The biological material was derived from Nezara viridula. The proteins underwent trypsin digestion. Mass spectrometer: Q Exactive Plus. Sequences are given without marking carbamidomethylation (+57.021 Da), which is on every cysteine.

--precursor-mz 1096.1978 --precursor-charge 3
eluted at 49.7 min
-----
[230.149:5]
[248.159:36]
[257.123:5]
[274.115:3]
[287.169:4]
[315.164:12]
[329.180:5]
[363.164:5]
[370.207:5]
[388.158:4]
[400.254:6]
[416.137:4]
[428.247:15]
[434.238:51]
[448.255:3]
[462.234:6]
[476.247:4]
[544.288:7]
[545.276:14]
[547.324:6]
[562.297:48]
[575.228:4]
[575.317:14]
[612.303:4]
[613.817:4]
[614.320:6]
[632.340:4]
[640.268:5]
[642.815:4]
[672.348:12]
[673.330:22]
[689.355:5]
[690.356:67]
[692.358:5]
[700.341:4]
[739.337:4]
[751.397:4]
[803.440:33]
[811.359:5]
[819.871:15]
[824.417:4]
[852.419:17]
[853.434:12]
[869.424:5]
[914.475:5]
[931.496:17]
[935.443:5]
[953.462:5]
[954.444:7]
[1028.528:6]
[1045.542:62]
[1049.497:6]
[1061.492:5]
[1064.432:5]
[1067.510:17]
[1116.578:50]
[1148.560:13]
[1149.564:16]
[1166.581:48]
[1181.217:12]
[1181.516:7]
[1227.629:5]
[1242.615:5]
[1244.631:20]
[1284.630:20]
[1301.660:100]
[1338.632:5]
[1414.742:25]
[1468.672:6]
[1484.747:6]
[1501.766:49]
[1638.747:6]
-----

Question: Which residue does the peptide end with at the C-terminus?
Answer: Lysine, K.

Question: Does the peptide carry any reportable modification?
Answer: No, none to report.

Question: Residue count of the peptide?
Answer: The peptide has 31 residues.

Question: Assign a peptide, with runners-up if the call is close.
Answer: VLSGAFGGYTNVGDENGFSLGQANQIQQWTK
Certainty: firm, 99%

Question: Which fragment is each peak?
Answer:
y2 248.16
y3 434.24
y4 562.30
y5 690.36
y6 803.44
y7 931.50
y8 1045.54
y9 1116.58
y10 1244.63
y11 1301.66
y12 1414.74
y13 1501.77
y13++ 751.40
y15++ 853.43
b5 428.25
b6 575.32
b7 632.34
b8 689.36
b9 852.42
b10 953.46
b11 1067.51
b12 1166.58
b14 1338.63
b17 1638.75
y2-H2O 230.15
y4-H2O 544.29
y4-NH3 545.28
y5-H2O 672.35
y5-NH3 673.33
y7-NH3 914.48
y8-NH3 1028.53
y10-H2O++ 613.82
y11-NH3 1284.63
y11-NH3++ 642.82
y13-NH3 1484.75
b7-H2O 614.32
b11-H2O 1049.50
b12-H2O 1148.56
b12-NH3 1149.56
a5 400.25
a6 547.32
int. QQ 257.12
int. TNV 315.16
int. LSGA 329.18
int. SGAF 363.16
int. QIQ 370.21
int. GDEN 416.14

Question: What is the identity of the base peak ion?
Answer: The signal at m/z 1301.660 is annotated y11: the last 11 residues (GQANQIQQWTK), charge 1+.

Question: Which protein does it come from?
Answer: GH26 domain-containing protein (NEZAVI_LOCUS680, A0A9P0H1T7), residues 45 to 75.